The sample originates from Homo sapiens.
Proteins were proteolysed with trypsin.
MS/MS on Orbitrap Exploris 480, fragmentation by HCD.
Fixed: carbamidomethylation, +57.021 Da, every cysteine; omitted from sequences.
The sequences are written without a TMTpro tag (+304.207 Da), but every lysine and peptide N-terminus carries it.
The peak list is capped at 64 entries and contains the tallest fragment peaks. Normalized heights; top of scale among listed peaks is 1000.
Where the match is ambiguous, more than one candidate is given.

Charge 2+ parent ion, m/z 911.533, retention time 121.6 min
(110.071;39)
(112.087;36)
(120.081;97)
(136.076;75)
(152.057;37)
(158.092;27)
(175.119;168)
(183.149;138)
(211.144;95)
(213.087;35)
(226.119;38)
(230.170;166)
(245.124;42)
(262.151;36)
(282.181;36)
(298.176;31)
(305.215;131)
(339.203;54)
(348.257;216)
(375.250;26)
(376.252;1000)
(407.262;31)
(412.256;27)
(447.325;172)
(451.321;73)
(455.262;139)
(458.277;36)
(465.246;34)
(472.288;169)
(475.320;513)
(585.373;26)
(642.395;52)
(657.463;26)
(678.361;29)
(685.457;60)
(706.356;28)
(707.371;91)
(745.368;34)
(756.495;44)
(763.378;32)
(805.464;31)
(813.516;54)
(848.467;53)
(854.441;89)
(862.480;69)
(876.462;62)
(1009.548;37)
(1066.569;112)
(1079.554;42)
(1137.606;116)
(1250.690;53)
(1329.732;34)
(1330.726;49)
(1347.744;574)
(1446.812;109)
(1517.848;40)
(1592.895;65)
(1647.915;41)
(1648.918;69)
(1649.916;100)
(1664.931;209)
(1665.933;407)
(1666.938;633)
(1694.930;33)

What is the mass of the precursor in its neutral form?
By the relation M = (m/z − 1.00728) × 2, M is 1821.051 Da.

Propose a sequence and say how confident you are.
AVPLAGFGYGLPISR (0.99)

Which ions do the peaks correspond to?
| m/z | ion |
|---|---|
| 112.087 | R-NH3 immonium |
| 120.081 | F immonium |
| 136.076 | Y immonium |
| 158.092 | y1-NH3 |
| 175.119 | y1 |
| 183.149 | internal PL-CO |
| 211.144 | internal PL |
| 245.124 | y2-NH3 |
| 262.151 | y2 |
| 282.181 | internal PLA |
| 298.176 | internal PIS |
| 305.215 | intact tag |
| 339.203 | internal PLAG |
| 348.257 | a1 |
| 376.252 | b1 |
| 447.325 | a2 |
| 455.262 | y4-NH3 |
| 472.288 | y4 |
| 475.320 | b2 |
| 585.373 | y5 |
| 642.395 | y6 |
| 657.463 | a4 |
| 685.457 | b4 |
| 756.495 | b5 |
| 805.464 | y7 |
| 813.516 | b6 |
| 862.480 | y8 |
| 1009.548 | y9 |
| 1066.569 | y10 |
| 1137.606 | y11 |
| 1250.690 | y12 |
| 1329.732 | y13-H2O |
| 1330.726 | y13-NH3 |
| 1347.744 | y13 |
| 1446.812 | y14 |